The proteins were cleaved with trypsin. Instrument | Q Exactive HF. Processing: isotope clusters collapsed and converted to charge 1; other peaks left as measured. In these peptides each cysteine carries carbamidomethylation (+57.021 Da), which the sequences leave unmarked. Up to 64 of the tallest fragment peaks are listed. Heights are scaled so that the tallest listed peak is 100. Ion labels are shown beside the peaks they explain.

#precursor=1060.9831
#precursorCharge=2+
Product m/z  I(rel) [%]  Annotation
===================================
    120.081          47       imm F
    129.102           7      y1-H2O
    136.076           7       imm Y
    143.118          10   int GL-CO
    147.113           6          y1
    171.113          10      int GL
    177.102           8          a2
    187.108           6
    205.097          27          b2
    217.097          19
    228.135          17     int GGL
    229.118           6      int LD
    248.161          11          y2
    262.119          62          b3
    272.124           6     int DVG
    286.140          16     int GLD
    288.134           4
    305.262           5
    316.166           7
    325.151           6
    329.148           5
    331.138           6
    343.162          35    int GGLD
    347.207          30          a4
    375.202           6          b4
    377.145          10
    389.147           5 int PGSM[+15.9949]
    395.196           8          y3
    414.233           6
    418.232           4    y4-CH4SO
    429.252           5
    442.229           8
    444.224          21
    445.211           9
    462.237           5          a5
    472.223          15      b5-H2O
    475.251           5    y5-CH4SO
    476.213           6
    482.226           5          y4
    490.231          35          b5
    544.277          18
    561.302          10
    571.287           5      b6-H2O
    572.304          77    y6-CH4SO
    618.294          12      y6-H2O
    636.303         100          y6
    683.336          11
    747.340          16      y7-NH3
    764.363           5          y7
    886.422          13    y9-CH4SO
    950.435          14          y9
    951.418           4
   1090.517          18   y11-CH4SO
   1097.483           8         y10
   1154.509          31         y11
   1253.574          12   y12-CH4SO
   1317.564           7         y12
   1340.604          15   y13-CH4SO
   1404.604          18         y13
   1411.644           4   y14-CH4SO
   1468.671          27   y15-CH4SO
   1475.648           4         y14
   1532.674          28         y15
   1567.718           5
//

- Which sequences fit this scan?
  {"FGGLDVGASYGFGEQPGSM[+15.9949]TK": "99%"}